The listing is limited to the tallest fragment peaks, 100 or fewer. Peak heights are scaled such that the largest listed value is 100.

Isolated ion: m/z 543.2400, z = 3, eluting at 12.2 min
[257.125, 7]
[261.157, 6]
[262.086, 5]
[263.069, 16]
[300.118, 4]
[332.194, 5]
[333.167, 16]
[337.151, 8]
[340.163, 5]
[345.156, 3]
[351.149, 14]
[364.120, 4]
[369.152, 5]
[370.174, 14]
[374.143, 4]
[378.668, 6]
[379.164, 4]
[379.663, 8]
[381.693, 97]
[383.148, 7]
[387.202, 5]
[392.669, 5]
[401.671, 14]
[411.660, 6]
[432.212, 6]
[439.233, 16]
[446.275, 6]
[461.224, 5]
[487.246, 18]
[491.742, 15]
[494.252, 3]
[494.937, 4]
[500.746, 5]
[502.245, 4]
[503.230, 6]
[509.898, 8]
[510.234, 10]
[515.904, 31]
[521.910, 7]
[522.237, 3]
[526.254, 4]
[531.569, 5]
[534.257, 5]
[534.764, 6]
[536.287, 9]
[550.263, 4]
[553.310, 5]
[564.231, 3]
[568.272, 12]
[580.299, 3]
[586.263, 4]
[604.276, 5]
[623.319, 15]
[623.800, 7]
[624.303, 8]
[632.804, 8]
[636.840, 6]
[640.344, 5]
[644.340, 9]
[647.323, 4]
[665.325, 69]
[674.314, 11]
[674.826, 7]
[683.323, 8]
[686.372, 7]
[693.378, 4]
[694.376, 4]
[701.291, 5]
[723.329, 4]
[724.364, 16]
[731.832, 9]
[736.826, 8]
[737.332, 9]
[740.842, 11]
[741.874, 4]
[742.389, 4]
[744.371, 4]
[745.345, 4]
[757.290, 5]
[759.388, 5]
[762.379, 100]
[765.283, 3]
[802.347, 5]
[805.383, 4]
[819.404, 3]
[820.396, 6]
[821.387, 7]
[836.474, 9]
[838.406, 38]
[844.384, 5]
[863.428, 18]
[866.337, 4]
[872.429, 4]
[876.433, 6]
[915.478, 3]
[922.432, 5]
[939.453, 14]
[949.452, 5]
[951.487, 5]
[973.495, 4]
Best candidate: M(ox)DTYTHTPPEYTR
How sure: 99%
Mods: oxidation on M1 | Monoisotopic mass: 1626.6984 Da | Explained intensity: 50% | Source protein: NADH-quinone oxidoreductase subunit I (nuoI, Q1D8T0) | Species: Myxococcus xanthus | Neutral mass: 1626.698 Da
Peak identities: 263.07 -> b_2 | 300.12 -> b_3-CH4SO | 333.17 -> y_5^2 | 340.16 -> internal-THT | 364.12 -> b_3 | 374.14 -> b_6-H2O^2 | 381.69 -> y_6^2 | 383.15 -> b_6^2 | 432.21 -> y_7^2 | 439.23 -> y_3 | 491.74 -> y_8-H2O^2 | 500.75 -> y_8^2 | 521.91 -> precursor-CH4SO^3 | 550.26 -> y_4-H2O | 564.23 -> b_5-CH4SO | 568.27 -> y_4 | 623.80 -> y_10-H2O^2 | 624.30 -> y_10-H2O^2 13C | 632.80 -> y_10^2 | 647.32 -> y_5-H2O | 665.33 -> y_5 | 674.31 -> y_11-H2O^2 | 683.32 -> y_11^2 | 701.29 -> b_6-CH4SO | 731.83 -> y_12-H2O^2 | 740.84 -> y_12^2 | 744.37 -> y_6-H2O | 745.35 -> y_6-NH3 | 762.38 -> y_6 | 765.28 -> b_6 | 863.43 -> y_7 | 866.34 -> b_7
Another precursor seems to contribute: GAQVIAHDPVSPHTAK (3+), giving 257.13 -> b_3 | 553.31 -> y_5 | 640.34 -> y_6 | 951.49 -> y_9

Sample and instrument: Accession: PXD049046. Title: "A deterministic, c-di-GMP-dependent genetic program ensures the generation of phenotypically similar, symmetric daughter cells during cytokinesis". Sample origin: Myxococcus xanthus. Experimental condition: material: cells; treatment: biotin 100 µM and cephalexin 35 µg/ml; time: 4 h; medium: 1% CTT liquid medium; extract: streptavidin enrichment of biotinylated proteins, on-bead tryptic digest. The digestion used trypsin. Precursors were fragmented using HCD; instrument: Orbitrap Exploris 480.